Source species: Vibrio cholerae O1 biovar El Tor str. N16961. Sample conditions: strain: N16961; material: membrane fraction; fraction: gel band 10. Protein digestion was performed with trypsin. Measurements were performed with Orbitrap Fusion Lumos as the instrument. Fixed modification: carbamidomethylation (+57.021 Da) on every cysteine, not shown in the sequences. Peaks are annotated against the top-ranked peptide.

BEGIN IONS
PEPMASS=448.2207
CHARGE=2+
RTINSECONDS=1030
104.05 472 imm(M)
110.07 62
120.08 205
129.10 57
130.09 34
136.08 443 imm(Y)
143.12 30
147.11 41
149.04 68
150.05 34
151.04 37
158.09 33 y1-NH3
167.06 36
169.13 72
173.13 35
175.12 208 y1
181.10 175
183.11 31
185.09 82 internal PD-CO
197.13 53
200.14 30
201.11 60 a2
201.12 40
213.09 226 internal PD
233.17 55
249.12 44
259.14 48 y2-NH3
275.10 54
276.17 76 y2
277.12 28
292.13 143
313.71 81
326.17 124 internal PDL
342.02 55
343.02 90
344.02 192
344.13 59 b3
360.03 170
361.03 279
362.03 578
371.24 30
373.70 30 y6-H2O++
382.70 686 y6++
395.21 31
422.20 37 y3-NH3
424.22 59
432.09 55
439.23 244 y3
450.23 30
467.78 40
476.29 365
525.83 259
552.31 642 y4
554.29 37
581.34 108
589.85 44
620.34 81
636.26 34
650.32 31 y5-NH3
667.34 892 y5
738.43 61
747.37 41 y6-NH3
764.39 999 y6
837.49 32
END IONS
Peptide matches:
* MPDLYTR	near certain, 99%
Monoisotopic mass: 894.4269 Da
Error: -0.1 ppm
Share of listed intensity explained: 57%
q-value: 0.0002
Species: Vibrio cholerae
Order taken from the database: none